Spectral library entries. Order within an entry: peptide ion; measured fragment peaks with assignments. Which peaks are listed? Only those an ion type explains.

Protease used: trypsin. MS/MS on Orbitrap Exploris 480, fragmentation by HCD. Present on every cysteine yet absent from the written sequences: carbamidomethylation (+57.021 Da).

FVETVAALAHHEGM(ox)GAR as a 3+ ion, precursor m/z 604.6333
110.071=11 <imm. H>
120.081=88 <imm. F>
175.119=8 <y1>
185.128=6 <internal-AL>
201.123=11 <internal-TV>
219.149=100 <a2>
229.118=6 <internal-VE>
247.144=32 <b2>
376.186=5 <b3>
455.701=8 <y8 2+>
459.222=6 <b4-H2O>
491.219=6 <y9 2+>
547.762=8 <y10 2+>
551.284=7 <y11-CH4SO 2+>
583.279=14 <y11 2+>
586.799=12 <y12-CH4SO 2+>
618.799=35 <y12 2+>
636.275=6 <y6>
636.333=7 <y13-CH4SO 2+>
668.333=18 <y13 2+>
686.858=11 <y14-CH4SO 2+>
709.337=8 <y7-CH4SO>
718.857=30 <y14 2+>
751.379=33 <y15-CH4SO 2+>
773.336=15 <y7>
774.375=16 <y15-H2O 2+>
783.378=69 <y15 2+>
800.911=6 <y16-CH4SO 2+>
832.912=9 <y16 2+>
846.397=9 <y8-CH4SO>
910.395=14 <y8>
917.433=8 <y9-CH4SO>
981.432=12 <y9>
How sure: 99%

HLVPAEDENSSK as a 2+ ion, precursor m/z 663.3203
110.071=37 <imm. H>
129.102=3 <y1-H2O>
130.086=1 <y1-NH3>
147.113=3 <y1>
223.155=40 <a2>
234.145=3 <y2>
251.150=82 <b2>
298.139=1 <internal-PAE>
321.177=2 <y3>
332.208=53 <b3-H2O>
350.219=44 <b3>
413.166=2 <internal-PAED>
435.219=6 <y4>
488.714=5 <y9 2+>
538.249=1 <y10 2+>
542.209=2 <internal-PAEDE>
546.253=1 <y5-H2O>
564.262=7 <y5>
647.352=1 <b6>
654.314=3 <precursor-H2O 2+>
656.252=2 <internal-PAEDEN>
679.289=5 <y6>
762.379=2 <b7>
808.332=4 <y7>
879.368=4 <y8>
891.420=2 <b8>
958.410=5 <y9-H2O>
959.399=6 <y9-NH3>
976.421=100 <y9>
1005.463=1 <b9>
1057.479=3 <y10-H2O>
1058.470=3 <y10-NH3>
1075.490=48 <y10>
1092.495=1 <b10>
1188.573=9 <y11>
How sure: 99%

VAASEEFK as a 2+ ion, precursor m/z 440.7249
120.081=36 <imm. F>
129.102=36 <y1-H2O>
130.086=15 <y1-NH3>
143.118=89 <a2>
147.113=33 <y1>
171.113=67 <b2>
294.181=28 <y2>
346.123=7 <internal-SEE>
405.211=7 <y3-H2O>
417.161=10 <internal-ASEE>
423.225=7 <y3>
552.265=8 <y4>
639.298=30 <y5>
710.334=100 <y6>
716.322=22 <b7-H2O>
781.372=89 <y7>
How sure: 99%

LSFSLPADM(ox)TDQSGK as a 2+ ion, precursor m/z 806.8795
120.081=19 <imm. F>
129.102=2 <y1-H2O>
173.129=5 <a2>
201.123=11 <b2>
204.134=2 <y2>
207.113=3 <internal-SF-CO>
217.097=2 <internal-SF-H2O>
235.108=7 <internal-SF>
291.166=3 <y3>
304.129=10 <internal-SFS-H2O>
322.140=6 <internal-SFS>
330.181=13 <b3-H2O>
348.192=7 <b3>
407.230=3 <a4>
417.213=27 <b4-H2O>
435.224=12 <b4>
501.230=2 <y10-CH4SO 2+>
520.313=8 <a5>
530.297=7 <b5-H2O>
533.229=25 <y10 2+>
534.251=2 <y5>
548.307=3 <b5>
589.771=6 <y11 2+>
635.299=3 <y6>
647.232=5 <internal-PADM(ox)TD>
718.336=2 <y7-CH4SO>
782.335=5 <y7>
897.360=6 <y8>
904.397=2 <y9-CH4SO>
968.399=4 <y9>
1001.453=40 <y10-CH4SO>
1047.441=5 <y10-H2O>
1048.428=3 <y10-NH3>
1065.452=100 <y10>
1114.539=3 <y11-CH4SO>
1178.534=6 <y11>
1201.566=2 <y12-CH4SO>
1265.569=7 <y12>
How sure: 99%

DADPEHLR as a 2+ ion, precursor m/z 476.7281
102.055=17 <imm. E>
110.071=23 <imm. H>
158.092=6 <y1-NH3>
159.076=58 <a2>
175.119=33 <y1>
187.071=51 <b2>
288.203=8 <y2>
302.098=12 <b3>
326.182=89 <y5 2+>
383.696=22 <y6 2+>
425.262=22 <y3>
554.305=14 <y4>
651.357=100 <y5>
766.383=16 <y6>
How sure: 99%

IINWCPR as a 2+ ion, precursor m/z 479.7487
133.043=2 <imm. C(cam)>
159.092=3 <imm. W>
175.119=8 <y1>
199.180=100 <a2>
227.175=26 <b2>
255.144=6 <y2-NH3>
272.172=8 <y2>
301.130=2 <y4-NH3 2+>
341.218=3 <b3>
415.176=2 <y3-NH3>
432.202=11 <y3>
461.159=2 <internal-NWC>
618.282=20 <y4>
715.298=8 <y5-NH3>
732.324=100 <y5>
845.407=19 <y6>
How sure: 99%